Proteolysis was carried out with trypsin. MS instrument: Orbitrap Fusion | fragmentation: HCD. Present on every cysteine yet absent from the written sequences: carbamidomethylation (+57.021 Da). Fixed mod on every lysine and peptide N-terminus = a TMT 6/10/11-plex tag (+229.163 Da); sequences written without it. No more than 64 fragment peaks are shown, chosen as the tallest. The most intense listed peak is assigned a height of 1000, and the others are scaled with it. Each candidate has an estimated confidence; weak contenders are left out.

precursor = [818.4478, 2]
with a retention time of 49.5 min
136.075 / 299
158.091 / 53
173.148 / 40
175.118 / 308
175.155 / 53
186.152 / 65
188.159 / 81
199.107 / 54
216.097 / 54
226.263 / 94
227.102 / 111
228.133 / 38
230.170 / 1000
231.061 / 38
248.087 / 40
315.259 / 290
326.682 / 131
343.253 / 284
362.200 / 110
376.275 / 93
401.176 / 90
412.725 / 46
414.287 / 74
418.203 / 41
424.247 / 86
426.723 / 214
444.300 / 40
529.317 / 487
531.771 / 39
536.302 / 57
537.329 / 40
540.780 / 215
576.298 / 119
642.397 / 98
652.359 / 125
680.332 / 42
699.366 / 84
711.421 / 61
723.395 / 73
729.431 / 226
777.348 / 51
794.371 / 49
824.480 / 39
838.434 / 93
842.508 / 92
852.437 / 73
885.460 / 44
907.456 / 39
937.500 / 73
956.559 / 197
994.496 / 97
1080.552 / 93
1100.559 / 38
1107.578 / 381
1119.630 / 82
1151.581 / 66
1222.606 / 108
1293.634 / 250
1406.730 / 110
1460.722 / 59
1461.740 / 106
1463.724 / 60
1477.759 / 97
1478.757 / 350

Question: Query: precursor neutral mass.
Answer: 1634.881 Da, the result of (m/z minus 1.00728) times 2.

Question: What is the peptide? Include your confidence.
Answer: LADISINYVNER, 99%

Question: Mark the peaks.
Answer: 175.118 [y1], 418.203 [y3], 680.332 [y5], 794.371 [y6], 907.456 [y7], 994.496 [y8], 1107.578 [y9], 1222.606 [y10], 1293.634 [y11], 343.253 [b1], 414.287 [b2], 529.317 [b3], 642.397 [b4], 729.431 [b5], 842.508 [b6], 956.559 [b7], 1119.630 [b8], 158.091 [y1-17], 401.176 [y3-17], 777.348 [y6-17], 711.421 [b5-18], 315.259 [a1], 228.133 [internal IN], 136.075 [immonium Y], 230.170 [cleaved tag]

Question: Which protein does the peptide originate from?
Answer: E3 ubiquitin-protein ligase listerin (LTN1, O94822), residues 597 to 608.

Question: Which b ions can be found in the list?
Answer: b1, b2, b3, b4, b5, b6, b7 and b8.

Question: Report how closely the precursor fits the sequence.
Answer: Calculated m/z: 818.4488; error: -1.2 ppm.